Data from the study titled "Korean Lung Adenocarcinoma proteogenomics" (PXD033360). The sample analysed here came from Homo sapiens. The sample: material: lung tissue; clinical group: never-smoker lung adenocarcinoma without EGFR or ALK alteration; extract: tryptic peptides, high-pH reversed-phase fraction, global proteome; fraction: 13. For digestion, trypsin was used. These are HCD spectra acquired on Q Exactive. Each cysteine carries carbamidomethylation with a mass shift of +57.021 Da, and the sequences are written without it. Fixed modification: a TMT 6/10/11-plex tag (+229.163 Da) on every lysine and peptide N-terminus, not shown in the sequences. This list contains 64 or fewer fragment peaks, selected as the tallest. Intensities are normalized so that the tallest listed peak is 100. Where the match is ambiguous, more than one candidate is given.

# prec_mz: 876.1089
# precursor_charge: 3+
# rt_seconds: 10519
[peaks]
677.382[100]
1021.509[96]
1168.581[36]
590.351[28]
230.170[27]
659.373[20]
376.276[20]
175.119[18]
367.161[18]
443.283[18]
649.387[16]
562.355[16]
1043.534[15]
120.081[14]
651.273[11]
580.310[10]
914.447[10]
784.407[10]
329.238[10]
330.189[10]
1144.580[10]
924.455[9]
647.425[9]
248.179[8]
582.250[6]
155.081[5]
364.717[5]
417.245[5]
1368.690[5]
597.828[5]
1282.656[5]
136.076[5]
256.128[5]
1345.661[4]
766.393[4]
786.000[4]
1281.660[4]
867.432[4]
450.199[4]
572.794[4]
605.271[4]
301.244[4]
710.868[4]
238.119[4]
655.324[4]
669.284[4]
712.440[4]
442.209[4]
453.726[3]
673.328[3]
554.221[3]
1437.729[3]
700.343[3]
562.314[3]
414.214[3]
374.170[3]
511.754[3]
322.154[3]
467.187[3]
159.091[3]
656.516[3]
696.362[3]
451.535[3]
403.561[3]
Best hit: VNFSPPGDTNSLFPGTWYLER (confidence 99%)
PTMs: only the fixed ones; Precursor mass error: -0.7 ppm; Backbone bonds with an ion: 16 of 20; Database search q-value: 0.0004; From protein: Hydroxymethylglutaryl-CoA synthase, mitochondrial (HMGCS2, P54868); Organism: Homo sapiens
Peak labels: 677.38 b4+ | 1021.51 y8+ | 1168.58 y9+ | 590.35 b3+ | 230.17 whole tag | 659.37 b4-H2O+ | 175.12 y1+ | 367.16 internal-PPGD | 443.28 b2+ | 649.39 a4+ | 562.36 a3+ | 1043.53 b8+ | 120.08 imm F | 580.31 y4+ | 329.24 b1+ | 1144.58 b9+ | 924.46 y7+ | 582.25 internal-PPGDTN | 155.08 internal-PG | 417.25 y3+ | 1368.69 y11+ | 1282.66 y10+ M+1 | 136.08 imm Y | 256.13 internal-PGT | 1345.66 b11+ | 766.39 y5+ | 1281.66 y10+ | 867.43 y6+ | 605.27 internal-PGTWY | 301.24 a1+ | 238.12 internal-PGT-H2O | 442.21 internal-PGTW | 453.73 y7-H2O++ | 159.09 imm W